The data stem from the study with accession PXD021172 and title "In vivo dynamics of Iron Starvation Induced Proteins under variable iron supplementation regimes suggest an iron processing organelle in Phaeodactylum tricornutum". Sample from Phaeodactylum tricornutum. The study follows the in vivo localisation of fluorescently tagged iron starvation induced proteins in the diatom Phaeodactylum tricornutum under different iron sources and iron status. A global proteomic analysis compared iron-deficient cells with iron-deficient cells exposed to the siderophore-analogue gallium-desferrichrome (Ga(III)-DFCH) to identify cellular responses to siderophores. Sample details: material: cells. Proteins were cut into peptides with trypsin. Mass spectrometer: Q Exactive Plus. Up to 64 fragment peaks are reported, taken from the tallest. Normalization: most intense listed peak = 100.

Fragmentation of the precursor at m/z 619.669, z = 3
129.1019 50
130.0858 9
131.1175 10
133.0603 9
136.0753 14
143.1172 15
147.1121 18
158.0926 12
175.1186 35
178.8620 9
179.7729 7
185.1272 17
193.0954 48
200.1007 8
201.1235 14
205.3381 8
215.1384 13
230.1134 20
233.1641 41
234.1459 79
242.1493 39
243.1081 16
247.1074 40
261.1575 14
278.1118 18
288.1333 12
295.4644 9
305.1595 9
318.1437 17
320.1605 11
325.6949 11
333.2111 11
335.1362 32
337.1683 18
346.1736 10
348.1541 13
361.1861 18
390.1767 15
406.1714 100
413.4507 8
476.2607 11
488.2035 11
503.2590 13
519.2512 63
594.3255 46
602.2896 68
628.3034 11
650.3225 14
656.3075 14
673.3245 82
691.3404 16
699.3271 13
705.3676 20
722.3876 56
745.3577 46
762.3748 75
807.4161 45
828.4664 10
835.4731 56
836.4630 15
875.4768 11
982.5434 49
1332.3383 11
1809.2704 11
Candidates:
* [+57.0215]-YGGAITAALFLQNFVSK (70%)
Measured neutral mass: 1855.985 Da
Peaks accounted for: y1-H2O 129.1019, y1-NH3 130.0858, imm Y 136.0753, y1 147.1121, int(AI) 185.1272, a1 193.0954, int(IT) 215.1384, int(LF-CO) 233.1641, y2 234.1459, int(LQ) 242.1493, int(QN) 243.1081, int(LF) 261.1575, b2 278.1118, y3 333.2111, b3 335.1362, int(NFV) 361.1861, int(QNF) 390.1767, b4 406.1714, int(FLQN) 503.2590, b5 519.2512, y5 594.3255, b6-H2O 602.2896, b7-H2O 673.3245, b7 691.3404, y6-NH3 705.3676, y6 722.3876, b8 762.3748, y7 835.4731, b9 875.4768, y8 982.5434